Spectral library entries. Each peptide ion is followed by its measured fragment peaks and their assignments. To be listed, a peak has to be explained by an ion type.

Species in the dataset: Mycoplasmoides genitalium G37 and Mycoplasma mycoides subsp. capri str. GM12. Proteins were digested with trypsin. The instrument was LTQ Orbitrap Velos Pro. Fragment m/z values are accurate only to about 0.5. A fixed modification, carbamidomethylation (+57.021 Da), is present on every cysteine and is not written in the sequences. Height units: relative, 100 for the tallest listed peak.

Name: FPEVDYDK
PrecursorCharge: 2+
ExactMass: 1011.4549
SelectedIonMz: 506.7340
mz: [433.4,865.6,768.5,497.6,866.6,425.4,588.5,769.5,639.6,540.4,867.6,589.5,374.2,640.5]
intensity: [100,57,56,56,29,17,16,14,14,12,8,5,4,4]
label: ["y7(2+)","y7","y6","parent-H2O(2+)","b7","y3","b5","y6+i","y5","y4","b7+i","b5+i","b3","y5+i"]
Certainty: 99%